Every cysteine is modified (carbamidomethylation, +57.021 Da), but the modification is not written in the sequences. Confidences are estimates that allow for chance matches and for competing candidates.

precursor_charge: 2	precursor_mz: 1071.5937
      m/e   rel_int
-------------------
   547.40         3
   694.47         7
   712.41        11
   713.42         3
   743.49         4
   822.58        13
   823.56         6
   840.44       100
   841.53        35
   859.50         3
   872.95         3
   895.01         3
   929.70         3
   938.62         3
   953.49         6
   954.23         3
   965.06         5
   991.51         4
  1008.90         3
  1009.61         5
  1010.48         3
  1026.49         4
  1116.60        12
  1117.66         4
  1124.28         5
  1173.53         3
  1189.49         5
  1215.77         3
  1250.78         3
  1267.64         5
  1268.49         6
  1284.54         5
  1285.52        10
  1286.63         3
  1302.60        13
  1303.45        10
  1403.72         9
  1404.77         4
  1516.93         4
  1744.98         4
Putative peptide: NVALNNLTSVYIPPIKEEK
Conf.: 99%
Modified residues: none | Molecular formula: C97H160N24O30 | Monoisotopic mass: 2141.1732 Da | Matched intensity: 63% | Backbone bonds with an ion: 9 of 18 | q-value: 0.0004 | From protein: Uncharacterized protein YabN (yabN, P37556) | Protein positions: 209-227 | Organism: Bacillus subtilis | Neutral mass: 2141.173 Da | Residues the ladder does not order: N1-V2, T8-S9, I12-P13, P14-K19
Fragment assignments:
743.49 y6
953.49 y8
1116.60 y9
1215.77 y10
1403.72 y12
1516.93 y13
1744.98 y15
872.95 y15 2+
929.70 y16 2+
965.06 y17 2+
1026.49 b10
1189.49 b11
1009.61 b10-NH3
822.58 b8-H2O or y7-H2O
840.44 y7 or b8
1285.52 b12-NH3 or y11-NH3
1302.60 y11 or b12
1010.48 b10-NH3 M+1
1117.66 y9 M+1
1404.77 y12 M+1

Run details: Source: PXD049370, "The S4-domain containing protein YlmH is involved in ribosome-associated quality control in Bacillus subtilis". The sample comes from Bacillus subtilis subsp. subtilis str. 168. The study looks for new ribosome rescue factors in Bacillus subtilis and identifies YlmH as a ribosome-associated quality control factor. Proteomics of anti-FLAG pull-downs (YlmH-FLAG, other tagged proteins and an untagged control) confirmed that YlmH co-purifies with 50S ribosomal subunit proteins. Conditions of this sample: strain: 168; material: cells; medium: LB; extract: anti-FLAG affinity pull-down, in-gel tryptic digest. The proteins had been digested by trypsin. The instrument used was Q Exactive Plus. MS2 resolution: low (0.5 m/z tolerance).